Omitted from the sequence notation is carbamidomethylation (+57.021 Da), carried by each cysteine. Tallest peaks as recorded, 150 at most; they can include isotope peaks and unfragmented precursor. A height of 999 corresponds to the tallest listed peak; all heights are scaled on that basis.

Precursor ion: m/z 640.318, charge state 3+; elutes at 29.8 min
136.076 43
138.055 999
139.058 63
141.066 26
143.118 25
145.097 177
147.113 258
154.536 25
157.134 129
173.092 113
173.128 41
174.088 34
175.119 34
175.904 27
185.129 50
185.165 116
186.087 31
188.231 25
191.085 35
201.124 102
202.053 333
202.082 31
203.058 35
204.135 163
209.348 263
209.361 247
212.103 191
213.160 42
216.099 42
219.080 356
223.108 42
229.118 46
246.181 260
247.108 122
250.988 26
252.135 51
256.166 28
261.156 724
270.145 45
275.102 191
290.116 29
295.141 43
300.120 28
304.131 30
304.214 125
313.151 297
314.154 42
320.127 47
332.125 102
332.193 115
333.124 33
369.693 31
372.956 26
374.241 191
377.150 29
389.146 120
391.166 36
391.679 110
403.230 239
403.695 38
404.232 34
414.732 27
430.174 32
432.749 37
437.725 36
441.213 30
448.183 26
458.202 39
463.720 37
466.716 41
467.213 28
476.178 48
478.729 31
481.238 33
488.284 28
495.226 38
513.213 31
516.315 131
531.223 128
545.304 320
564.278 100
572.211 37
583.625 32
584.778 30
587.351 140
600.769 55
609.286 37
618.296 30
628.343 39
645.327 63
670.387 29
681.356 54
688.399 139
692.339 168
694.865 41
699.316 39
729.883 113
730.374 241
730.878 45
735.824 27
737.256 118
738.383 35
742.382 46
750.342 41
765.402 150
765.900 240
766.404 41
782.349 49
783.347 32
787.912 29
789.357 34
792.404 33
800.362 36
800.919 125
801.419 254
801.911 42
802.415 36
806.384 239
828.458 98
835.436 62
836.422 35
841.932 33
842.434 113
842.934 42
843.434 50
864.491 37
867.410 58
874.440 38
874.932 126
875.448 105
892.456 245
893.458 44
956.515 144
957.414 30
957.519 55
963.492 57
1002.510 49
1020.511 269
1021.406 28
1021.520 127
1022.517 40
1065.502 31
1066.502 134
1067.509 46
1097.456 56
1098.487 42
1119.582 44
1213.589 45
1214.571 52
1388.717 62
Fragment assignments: 147.11 y1 | 261.16 y2 | 332.19 y3 | 403.23 y4 | 516.32 y5 | 587.35 y6 | 688.40 y7 | 835.44 y8 | 892.46 y9 | 963.49 y10 | 1020.51 y11 | 1119.58 y12 | 1388.72 y15 | 694.87 y15++ | 219.08 b2 | 430.17 b4 | 531.22 b5 | 699.32 b7 | 800.36 b8 | 670.39 y7-H2O | 828.46 y9-CH4SO | 874.44 y9-H2O | 437.73 y9-H2O++ | 956.52 y11-CH4SO | 1002.51 y11-H2O | 841.93 y18-H2O++ | 252.14 b3-CH4SO | 513.21 b5-H2O | 564.28 b6-CH4SO | 782.35 b8-H2O | 1066.50 b12-H2O | 191.09 a2 | 186.09 GAG internal | 256.17 AIA internal | 270.15 TPA internal | 295.14 PNT-H2O internal | 313.15 PNT internal | 320.13 M(+15.99)TA internal | 333.12 GAGM(+15.99) internal | 377.15 AGM(+15.99)T internal | 481.24 PNTPA internal | 314.15 PNT internal isotope | 404.23 y4 isotope | 783.35 b8-H2O isotope | 893.46 y9 isotope | 957.52 y11-CH4SO isotope | 1021.52 y11 isotope | 1022.52 y11 2nd isotope | 1067.51 b12-H2O isotope
Ranking:
  AM(+15.99)PNTPATVGAGM(+15.99)TAIAANK | 99%
Mods: oxidation on M2 and oxidation on M13
Monoisotopic mass: 1917.9288 Da
Backbone bonds with an ion: 16 of 19
Source protein: Pyrroline-5-carboxylate reductase (proC, P74572)
Location: 116-135
Protein's organism: Synechocystis sp.
Measured neutral mass: 1917.932 Da
Residues whose order the peaks leave open: A1-M2, P3-N4, P6-A7

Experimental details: This sample is of Synechocystis sp. PCC 6803 substr. GT-I origin. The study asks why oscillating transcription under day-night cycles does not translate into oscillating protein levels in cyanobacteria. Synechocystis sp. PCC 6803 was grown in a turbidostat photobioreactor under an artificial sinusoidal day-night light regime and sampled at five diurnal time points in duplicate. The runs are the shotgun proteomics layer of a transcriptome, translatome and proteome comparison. Sample details: strain: PCC 6803 substrain GT-I; material: cells; medium: BG-11; setting: turbidostat photobioreactor, artificial day-night light regime, 7% CO2. The enzyme used for digestion was trypsin. Fragmentation was carried out by HCD, with Q Exactive HF as the instrument.